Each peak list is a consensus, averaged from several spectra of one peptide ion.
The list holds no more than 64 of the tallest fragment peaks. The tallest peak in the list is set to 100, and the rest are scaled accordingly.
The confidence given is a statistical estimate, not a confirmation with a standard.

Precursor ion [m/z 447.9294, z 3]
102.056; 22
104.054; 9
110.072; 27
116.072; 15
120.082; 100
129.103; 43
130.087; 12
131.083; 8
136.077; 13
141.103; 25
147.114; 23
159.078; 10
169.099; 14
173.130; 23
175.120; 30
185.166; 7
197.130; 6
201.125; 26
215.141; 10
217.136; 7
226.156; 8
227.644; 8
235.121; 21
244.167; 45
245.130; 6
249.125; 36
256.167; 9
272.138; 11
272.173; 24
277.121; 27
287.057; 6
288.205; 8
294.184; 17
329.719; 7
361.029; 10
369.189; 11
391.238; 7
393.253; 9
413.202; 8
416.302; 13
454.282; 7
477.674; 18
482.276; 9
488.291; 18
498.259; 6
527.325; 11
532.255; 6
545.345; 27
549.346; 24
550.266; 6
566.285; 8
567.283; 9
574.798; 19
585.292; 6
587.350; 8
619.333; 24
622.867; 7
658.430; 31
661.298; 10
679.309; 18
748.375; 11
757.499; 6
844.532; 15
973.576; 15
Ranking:
1. PASIESVLEKIR (near certain)
Modified residues: none
Elemental formula: C59H104N16O19
Intensity explained: 24%
Bonds covered: 10 of 11
Protein: 3-oxoacyl-[acyl-carrier-protein] reductase FabG (fabG, P0AEK2)
Order not shown by the fragments: S3-I4
Matched peaks: 175.120 y1; 288.205 y2; 416.302 y3; 545.345 y4; 658.430 y5; 329.719 y5++; 757.499 y6; 844.532 y7; 973.576 y8; 587.350 y10++; 622.867 y11++; 169.099 b2; 498.259 b5; 585.292 b6; 567.283 b6-H2O; 141.103 a2; 102.056 imm E

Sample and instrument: Sampled organism(s): Escherichia coli. Note that fragmentation was by HCD.